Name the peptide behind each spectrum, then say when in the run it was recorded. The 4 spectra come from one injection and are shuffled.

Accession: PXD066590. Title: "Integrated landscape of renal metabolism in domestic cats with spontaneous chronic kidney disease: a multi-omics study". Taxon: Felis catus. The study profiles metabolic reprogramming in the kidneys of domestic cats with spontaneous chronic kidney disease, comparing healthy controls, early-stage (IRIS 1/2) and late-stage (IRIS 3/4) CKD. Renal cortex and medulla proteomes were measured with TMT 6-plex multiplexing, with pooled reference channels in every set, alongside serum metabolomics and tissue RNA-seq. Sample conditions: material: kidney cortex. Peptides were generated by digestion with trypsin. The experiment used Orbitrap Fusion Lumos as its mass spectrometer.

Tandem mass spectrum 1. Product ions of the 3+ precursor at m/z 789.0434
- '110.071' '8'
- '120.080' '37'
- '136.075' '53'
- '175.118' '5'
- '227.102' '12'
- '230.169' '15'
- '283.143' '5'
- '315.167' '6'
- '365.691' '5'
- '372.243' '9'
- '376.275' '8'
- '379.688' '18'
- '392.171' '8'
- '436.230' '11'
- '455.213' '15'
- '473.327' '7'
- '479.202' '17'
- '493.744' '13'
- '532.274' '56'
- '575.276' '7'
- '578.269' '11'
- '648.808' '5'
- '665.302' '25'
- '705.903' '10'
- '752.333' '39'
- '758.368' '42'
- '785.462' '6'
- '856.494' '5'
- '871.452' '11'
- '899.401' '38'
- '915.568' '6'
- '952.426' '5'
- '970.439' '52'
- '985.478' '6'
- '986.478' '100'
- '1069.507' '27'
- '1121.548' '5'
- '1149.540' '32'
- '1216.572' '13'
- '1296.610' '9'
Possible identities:
#1 (+229.16)-AAC(+57.02)PELDYFVAFSSVSC(+57.02)GR | 99%
Matched peaks: Imm-F 120.08; Imm-Y 136.08; y1 175.12; internal PE 227.10; cleaved tag 230.17; b2 372.24; y3 392.17; internal PELD 455.21; y4 479.20; b3 532.27; y5 578.27; y6 665.30; y7 752.33; b5 758.37; b6 871.45; y8 899.40; y9-18 952.43; y9 970.44; b7 986.48; y10 1069.51; a8 1121.55; b8 1149.54; y11 1216.57; b9 1296.61
Retention time: 151.1 min

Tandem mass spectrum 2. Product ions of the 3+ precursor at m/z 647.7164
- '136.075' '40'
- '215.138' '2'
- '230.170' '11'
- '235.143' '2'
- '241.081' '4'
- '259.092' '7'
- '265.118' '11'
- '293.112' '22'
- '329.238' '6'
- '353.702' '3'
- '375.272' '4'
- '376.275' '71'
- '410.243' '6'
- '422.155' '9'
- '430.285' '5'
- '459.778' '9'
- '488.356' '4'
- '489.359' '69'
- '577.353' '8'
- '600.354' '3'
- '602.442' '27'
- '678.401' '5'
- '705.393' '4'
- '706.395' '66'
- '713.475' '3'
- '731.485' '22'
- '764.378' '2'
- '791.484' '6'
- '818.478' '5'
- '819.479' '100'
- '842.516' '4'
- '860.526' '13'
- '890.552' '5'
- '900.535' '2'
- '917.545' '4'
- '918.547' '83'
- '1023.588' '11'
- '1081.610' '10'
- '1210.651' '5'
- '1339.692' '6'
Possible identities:
#1 (+229.16)-VTFELVYEELLK(+229.16) | 99%
Matched peaks: Imm-Y 136.08; cleaved tag 230.17; internal EE-18 241.08; internal EE 259.09; internal YE-28 265.12; internal YE 293.11; b1 329.24; y1 376.28; internal YEE 422.16; b2 430.29; y2 489.36; b3 577.35; y3 602.44; a4 678.40; b4 706.40; y4-18 713.48; y4 731.49; a5 791.48; b5 819.48; y5-18 842.52; y5 860.53; a6 890.55; b6-18 900.54; b6 918.55; y6 1023.59; b7 1081.61; b8 1210.65; b9 1339.69
Retention time: 160.4 min

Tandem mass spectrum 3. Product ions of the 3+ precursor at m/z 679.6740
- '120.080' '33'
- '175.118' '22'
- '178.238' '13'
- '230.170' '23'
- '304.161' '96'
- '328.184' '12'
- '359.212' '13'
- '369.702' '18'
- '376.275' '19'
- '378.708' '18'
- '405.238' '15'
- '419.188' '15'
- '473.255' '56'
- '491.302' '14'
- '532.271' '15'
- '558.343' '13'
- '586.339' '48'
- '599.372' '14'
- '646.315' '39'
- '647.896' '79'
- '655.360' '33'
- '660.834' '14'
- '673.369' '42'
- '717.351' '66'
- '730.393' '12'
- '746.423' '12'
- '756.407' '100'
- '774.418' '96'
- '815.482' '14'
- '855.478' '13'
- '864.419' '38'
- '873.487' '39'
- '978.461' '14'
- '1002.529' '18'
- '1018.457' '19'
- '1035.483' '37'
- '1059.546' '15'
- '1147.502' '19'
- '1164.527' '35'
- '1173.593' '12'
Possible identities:
#1 (+229.16)-ENLSTVEGNFANIDER | 99%
Matched peaks: Imm-F 120.08; y1 175.12; cleaved tag 230.17; y2 304.16; b1 359.21; y3 419.19; b2 473.26; y4 532.27; a3 558.34; b3 586.34; y5 646.32; b4-18 655.36; b4 673.37; y6 717.35; a5 746.42; b5-18 756.41; b5 774.42; b6-18 855.48; y7 864.42; b6 873.49; y8 978.46; b7 1002.53; y9-17 1018.46; y9 1035.48; b8 1059.55; y10-17 1147.50; y10 1164.53; b9 1173.59
Retention time: 112.3 min

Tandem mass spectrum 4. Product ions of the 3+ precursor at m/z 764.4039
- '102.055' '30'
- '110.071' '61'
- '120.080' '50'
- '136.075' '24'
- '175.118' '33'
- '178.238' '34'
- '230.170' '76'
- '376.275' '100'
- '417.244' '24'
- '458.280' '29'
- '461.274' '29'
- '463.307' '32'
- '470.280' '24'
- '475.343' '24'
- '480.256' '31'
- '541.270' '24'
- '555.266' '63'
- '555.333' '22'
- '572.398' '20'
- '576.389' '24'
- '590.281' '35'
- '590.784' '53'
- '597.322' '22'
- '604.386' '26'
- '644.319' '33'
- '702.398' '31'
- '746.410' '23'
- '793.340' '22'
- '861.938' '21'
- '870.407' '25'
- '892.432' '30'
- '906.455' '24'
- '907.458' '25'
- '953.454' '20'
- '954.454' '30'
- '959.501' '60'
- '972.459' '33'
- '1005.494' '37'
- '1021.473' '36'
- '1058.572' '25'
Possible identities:
#1 (+229.16)-LDPFQEVVLESSSVDELR | 99%
Matched peaks: Imm-E 102.06; Imm-F 120.08; y1 175.12; cleaved tag 230.17; y3 417.24; b2 458.28; b3 555.33; b4 702.40; y8 892.43; b6 959.50; y9 1021.47; b7 1058.57
Retention time: 155.4 min